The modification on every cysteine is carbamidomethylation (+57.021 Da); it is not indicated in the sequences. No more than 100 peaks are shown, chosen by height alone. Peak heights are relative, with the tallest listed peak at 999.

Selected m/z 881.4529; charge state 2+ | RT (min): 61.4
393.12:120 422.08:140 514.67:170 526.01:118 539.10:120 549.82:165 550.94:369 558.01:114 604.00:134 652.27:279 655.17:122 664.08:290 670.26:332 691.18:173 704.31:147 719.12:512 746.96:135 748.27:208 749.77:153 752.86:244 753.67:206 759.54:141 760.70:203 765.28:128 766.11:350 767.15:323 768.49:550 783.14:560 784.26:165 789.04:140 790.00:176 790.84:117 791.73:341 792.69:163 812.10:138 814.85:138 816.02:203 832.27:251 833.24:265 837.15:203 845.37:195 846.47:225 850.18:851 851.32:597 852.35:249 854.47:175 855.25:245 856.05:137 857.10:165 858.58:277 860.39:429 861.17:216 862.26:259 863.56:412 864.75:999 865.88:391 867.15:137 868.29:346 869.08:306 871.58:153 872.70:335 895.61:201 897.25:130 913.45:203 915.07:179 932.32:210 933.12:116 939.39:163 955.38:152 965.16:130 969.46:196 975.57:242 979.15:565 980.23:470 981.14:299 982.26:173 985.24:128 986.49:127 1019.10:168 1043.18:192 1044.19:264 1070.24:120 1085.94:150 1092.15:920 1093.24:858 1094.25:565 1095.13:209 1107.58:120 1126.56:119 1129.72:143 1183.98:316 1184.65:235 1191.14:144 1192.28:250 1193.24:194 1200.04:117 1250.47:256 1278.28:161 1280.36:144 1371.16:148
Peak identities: 719.12: y6; 850.18: y7 +M; 979.15: y8 +E; 1092.15: y9 +L; 1278.28: y11 +SV; 768.49: y13^2+ +EQ; 670.26: b6; 783.14: b7 +L; 1043.18: b9 +EM; 652.27: b6-H2O; 765.28: b7-H2O; 784.26: b7 M+1; 851.32: y7 M+1
Candidate peptides:
1. ILEQSVLEMNEDLTK: 0.99
Calculated monoisotopic mass: 1760.8866 Da; Precursor mass error: +2.6 ppm; Explained intensity: 23%; Bonds covered: 6 of 14; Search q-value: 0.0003; Residues whose order the peaks leave open: E3-Q4, S5-V6, N10-K15

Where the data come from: Cleavage enzyme: trypsin. Fragmentation used: CID. Fragment tolerance: 0.5 m/z.